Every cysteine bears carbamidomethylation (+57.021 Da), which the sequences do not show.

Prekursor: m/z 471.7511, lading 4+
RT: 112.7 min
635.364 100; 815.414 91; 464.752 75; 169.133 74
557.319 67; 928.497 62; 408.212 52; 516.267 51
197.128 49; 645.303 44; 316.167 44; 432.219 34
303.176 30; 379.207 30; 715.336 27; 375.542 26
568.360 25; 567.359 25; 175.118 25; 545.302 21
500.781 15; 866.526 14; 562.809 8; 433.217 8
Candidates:
- IDHHGVTPVIGIEHFGR (0.90)
Mods: none | Theoretical neutral mass: 1882.9802 Da | Precursor mass error: -2.6 ppm | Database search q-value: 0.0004
Explained peaks:
169.133 → internal-PV-CO
175.118 → y1
197.128 → internal-PV
375.542 → y10(3+)
379.207 → y3
408.212 → y7(2+)
464.752 → y8(2+)
516.267 → y4
562.809 → y10(2+)
645.303 → y5
815.414 → y7
928.497 → y8
Another precursor seems to contribute: LSRPLIGQLEAGR/3 at m/z 470.61, with y3 303.176, y4 432.219, y5 545.302, b5 567.359

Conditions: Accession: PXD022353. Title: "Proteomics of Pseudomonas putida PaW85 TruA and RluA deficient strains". The analysed material came from Pseudomonas putida KT2440. Recorded for this sample: strain: PaW85 (KT2440 isogenic); material: whole cells; genotype: rluA deletion; medium: M9 glucose + casamino acids; time: mid-log phase. The peptides result from digestion with trypsin. The mass spectrometer was LTQ Orbitrap XL.